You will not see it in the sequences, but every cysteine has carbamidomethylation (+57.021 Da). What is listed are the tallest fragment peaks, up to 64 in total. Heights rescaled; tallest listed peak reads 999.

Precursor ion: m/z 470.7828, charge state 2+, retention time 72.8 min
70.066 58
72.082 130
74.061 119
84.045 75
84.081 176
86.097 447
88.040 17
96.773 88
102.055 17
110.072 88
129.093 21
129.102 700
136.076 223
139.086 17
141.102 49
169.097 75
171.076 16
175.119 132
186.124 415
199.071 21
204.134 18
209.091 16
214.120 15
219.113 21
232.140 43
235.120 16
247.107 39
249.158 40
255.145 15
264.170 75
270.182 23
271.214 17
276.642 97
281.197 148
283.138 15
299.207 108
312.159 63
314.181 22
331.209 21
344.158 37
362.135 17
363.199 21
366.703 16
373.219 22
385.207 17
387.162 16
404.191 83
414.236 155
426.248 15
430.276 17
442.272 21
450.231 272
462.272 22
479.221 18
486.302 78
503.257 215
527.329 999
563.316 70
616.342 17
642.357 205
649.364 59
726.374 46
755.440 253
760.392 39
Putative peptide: GKLDPVVGR
Posterior probability: 0.99
Modified residues: none
Chemical formula: C41H73N13O12
Calculated monoisotopic mass: 939.5502 Da
Bonds covered: 8 of 8
Peptide ends: one end was not made by the enzyme
Order taken from the database: none
Annotated peaks:
175.119	y1+ +R
232.140	y2+ +G
331.209	y3+ +V
430.276	y4+ +V
527.329	y5+ +P
264.170	y5++
642.357	y6+ +D
755.440	y7+ +L
442.272	y8++ +K
186.124	b2+ +GK
299.207	b3+ +L
414.236	b4+ +D
314.181	y3-NH3+
169.097	b2-NH3+
281.197	b3-H2O+
271.214	a3+
462.272	precursor-NH3++
70.066	immonium P
72.082	immonium V
84.081	immonium K-NH3
86.097	immonium L/I
88.040	immonium D

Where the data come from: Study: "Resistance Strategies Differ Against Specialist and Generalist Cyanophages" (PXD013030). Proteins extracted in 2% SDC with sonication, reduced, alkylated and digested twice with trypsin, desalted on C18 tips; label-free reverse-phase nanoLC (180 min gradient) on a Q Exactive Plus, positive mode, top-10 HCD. Conditions of this sample: organism: Synechococcus; treatment: cyanophage infection. The digesting enzyme was trypsin. Fragmentation method: HCD.